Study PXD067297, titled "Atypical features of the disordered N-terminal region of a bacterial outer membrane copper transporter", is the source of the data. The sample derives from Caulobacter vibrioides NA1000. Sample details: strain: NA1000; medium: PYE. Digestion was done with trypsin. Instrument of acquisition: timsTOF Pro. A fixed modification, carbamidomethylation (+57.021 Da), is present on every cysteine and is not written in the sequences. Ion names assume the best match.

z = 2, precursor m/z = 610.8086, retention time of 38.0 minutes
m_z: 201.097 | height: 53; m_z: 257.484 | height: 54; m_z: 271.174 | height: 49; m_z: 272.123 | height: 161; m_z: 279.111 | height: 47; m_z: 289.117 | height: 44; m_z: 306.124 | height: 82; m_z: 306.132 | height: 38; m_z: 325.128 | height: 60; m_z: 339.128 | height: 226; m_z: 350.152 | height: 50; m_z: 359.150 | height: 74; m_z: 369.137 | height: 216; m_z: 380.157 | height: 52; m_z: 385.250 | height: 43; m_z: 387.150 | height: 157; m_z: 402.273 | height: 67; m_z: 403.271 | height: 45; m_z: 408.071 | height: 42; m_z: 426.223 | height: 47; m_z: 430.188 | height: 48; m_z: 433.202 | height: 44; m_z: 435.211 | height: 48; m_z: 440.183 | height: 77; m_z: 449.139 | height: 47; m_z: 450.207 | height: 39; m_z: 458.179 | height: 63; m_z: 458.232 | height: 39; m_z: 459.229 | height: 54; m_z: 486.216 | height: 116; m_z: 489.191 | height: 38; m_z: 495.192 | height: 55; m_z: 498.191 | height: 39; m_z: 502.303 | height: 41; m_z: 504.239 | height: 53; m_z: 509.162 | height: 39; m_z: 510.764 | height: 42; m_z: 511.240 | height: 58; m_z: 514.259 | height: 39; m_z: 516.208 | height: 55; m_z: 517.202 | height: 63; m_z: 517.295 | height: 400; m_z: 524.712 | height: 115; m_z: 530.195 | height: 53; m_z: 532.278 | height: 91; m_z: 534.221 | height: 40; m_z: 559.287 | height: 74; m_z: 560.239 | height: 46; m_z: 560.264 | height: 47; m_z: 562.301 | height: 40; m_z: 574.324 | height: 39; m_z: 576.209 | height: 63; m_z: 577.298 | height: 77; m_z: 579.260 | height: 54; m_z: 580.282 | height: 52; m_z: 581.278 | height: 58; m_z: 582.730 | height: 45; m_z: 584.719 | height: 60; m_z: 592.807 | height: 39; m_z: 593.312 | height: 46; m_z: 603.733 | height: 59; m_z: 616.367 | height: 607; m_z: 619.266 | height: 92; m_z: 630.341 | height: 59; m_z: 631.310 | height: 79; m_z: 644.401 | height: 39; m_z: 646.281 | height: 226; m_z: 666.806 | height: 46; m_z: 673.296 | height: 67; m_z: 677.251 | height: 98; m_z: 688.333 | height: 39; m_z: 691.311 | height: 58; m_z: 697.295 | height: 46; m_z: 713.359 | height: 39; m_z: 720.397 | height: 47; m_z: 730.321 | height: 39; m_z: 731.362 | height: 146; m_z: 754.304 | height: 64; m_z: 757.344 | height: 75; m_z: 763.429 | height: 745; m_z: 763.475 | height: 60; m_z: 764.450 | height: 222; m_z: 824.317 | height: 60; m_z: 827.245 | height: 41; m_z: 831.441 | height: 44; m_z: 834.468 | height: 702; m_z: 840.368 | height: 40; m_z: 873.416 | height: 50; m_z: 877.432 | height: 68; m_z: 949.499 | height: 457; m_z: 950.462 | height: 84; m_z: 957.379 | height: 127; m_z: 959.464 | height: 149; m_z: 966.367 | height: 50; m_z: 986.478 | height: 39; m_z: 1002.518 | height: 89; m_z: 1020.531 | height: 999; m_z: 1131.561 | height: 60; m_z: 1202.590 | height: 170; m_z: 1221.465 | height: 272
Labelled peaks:
  272.123 b3
  369.137 b4-H2O
  385.250 y4-NH3
  387.150 b4
  402.273 y4
  440.183 b5-H2O
  510.764 y10^2
  517.295 y5
  616.367 y6
  763.429 y7
  834.468 y8
  949.499 y9
  1002.518 y10-H2O
  1020.531 y10
  1131.561 y11-H2O
Proposed peptide: AEADAFVDALAK [99%]
Cleavages seen: 7 of 11